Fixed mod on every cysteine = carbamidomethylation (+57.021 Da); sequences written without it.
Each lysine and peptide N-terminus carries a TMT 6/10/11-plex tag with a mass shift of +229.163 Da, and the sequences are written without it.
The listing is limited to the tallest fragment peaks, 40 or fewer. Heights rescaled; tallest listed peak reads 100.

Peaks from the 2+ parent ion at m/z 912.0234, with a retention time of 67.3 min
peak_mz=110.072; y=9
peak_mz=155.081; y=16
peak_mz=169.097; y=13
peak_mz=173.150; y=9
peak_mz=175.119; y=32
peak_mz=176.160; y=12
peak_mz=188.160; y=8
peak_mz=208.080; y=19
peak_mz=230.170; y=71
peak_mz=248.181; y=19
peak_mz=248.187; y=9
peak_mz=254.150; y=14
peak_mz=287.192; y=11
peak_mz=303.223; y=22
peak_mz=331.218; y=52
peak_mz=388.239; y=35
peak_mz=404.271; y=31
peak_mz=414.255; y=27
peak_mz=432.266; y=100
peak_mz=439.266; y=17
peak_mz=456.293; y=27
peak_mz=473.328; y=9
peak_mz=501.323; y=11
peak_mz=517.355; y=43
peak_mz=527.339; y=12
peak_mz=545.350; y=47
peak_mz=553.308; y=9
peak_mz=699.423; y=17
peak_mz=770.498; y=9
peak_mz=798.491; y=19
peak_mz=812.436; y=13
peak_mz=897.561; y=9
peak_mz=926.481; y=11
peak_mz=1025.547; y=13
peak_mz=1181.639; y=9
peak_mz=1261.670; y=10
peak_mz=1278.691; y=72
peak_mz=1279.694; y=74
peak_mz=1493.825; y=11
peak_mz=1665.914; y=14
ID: TTLPGVVNGANNPAIR
Estimated confidence: 0.99
Not ruled out: -
Chemical formula: C76[13C]4H136N23[15N]O24
Error: +3.2 ppm
Backbone bonds with an ion: 10 of 15
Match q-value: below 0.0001
Protein's organism: Homo sapiens
Order not shown by the fragments: G9-N12, P13-I15
Assigned peaks: int PG at 155.081, int PA at 169.097, y1 at 175.119, whole tag at 230.170, int PGV at 254.150, a1 at 303.223, b1 at 331.218, a2 at 404.271, b2-H2O at 414.255, b2 at 432.266, y4-NH3 at 439.266, y4 at 456.293, a3 at 517.355, b3-H2O at 527.339, b3 at 545.350, y5-NH3 at 553.308, b5 at 699.423, a6 at 770.498, b6 at 798.491, y8 at 812.436, b7 at 897.561, y9 at 926.481, y10 at 1025.547, y12 at 1181.639, y13-NH3 at 1261.670, y13 at 1278.691, y13 M+1 at 1279.694

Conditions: Organism(s): Homo sapiens. Protein digestion was performed with trypsin. Recorded with HCD fragmentation (instrument: Q Exactive HF).